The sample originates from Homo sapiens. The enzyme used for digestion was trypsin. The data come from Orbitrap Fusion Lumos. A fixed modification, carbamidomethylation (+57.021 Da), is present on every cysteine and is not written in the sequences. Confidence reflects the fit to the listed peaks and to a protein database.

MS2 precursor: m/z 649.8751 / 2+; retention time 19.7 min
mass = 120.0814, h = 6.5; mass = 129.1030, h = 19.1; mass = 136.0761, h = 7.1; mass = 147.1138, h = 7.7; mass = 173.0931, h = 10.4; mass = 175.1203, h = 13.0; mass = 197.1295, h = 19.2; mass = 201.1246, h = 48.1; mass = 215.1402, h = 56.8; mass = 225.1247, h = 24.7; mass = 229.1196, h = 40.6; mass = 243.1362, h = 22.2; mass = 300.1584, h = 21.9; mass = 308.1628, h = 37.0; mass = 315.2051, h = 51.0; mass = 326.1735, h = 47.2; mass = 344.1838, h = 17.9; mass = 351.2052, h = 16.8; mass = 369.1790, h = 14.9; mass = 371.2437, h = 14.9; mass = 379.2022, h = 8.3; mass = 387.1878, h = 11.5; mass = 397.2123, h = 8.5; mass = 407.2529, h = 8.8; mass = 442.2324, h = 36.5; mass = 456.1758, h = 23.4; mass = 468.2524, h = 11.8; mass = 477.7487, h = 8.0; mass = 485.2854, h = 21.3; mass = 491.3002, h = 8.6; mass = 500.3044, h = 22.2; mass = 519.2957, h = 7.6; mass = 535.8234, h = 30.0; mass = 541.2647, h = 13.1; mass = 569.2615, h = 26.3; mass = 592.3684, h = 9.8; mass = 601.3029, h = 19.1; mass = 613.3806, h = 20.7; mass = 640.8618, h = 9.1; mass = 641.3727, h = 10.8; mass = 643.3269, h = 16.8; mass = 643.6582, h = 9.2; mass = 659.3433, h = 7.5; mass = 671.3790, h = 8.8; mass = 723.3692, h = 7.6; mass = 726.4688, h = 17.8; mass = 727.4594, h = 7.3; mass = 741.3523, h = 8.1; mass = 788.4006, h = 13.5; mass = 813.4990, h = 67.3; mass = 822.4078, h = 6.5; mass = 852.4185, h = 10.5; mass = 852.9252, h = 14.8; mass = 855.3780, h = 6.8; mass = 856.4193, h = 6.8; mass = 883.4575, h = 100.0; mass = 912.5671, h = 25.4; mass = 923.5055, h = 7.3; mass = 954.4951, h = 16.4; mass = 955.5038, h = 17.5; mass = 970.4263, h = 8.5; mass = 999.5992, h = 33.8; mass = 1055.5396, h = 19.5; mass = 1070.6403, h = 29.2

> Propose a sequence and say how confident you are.
  DLASVSLKNPVR, probability 0.99

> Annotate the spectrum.
mz,ion
813.4990,y(7)
201.1246,a(2)
229.1196,b(2)
999.5992,y(9)
535.8234,y(10)^2
1070.6403,y(10)
912.5671,y(8)
500.3044,y(9)^2
300.1584,b(3)
485.2854,y(4)
613.3806,y(5)
726.4688,y(6)
371.2437,y(3)
369.1790,b(4)-H2O
175.1203,y(1)
468.2524,b(5)-H2O
387.1878,b(4)
641.3727,prec-NH3^2
592.3684,y(11)^2
407.2529,y(7)^2
491.3002,y(9)-H2O^2
Probably mixed in: ELTAPDENIPAK (2+), giving y(1) 147.1138, b(2) 243.1362, y(3) 315.2051, b(3) 344.1838, y(6) 671.3790, y(8) 883.4575, y(9) 954.4951, y(10) 1055.5396